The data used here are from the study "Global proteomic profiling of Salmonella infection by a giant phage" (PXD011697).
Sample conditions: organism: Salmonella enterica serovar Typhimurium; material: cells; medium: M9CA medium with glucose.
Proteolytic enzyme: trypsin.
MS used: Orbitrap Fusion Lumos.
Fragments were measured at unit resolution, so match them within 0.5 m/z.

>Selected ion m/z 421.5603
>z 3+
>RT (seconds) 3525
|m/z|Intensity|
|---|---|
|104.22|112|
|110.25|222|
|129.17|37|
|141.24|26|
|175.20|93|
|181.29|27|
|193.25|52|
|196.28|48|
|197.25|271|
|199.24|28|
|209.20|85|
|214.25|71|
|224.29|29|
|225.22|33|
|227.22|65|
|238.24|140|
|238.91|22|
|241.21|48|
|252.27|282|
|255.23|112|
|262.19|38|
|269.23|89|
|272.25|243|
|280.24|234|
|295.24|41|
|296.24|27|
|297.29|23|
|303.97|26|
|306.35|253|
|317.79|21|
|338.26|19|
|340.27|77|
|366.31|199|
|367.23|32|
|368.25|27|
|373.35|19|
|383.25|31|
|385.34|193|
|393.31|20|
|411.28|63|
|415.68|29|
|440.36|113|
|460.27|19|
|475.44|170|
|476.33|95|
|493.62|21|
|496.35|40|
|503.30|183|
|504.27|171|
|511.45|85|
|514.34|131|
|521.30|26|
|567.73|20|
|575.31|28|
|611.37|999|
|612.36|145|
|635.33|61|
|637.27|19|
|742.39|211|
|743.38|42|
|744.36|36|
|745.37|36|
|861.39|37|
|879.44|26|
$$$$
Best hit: QLAAHMPEIPR
Est. probability: 99%
Next best: -
Modifications: none
Calculated mass: 1261.6601 Da
Matched intensity: 61%
Bonds covered: 8 of 10
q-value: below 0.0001
Precursor neutral mass: 1261.659 Da
Residues whose order the peaks leave open: Q1-L2
Assigned peaks: 175.20 (y1), 272.25 (y2), 385.34 (y3), 514.34 (y4), 611.37 (y5), 306.35 (y5^2+), 742.39 (y6), 879.44 (y7), 511.45 (y9^2+), 521.30 (b5), 255.23 (y2-NH3), 224.29 (b2-H2O), 225.22 (b2-NH3), 295.24 (b3-H2O), 503.30 (b5-H2O), 252.27 (b5-H2O^2+), 635.33 (b6-NH3), 214.25 (a2), 366.31 (b4-H2O or b7-H2O^2+), 104.22 (immonium M), 110.25 (immonium H), 612.36 (y5 13C), 743.38 (y6 13C)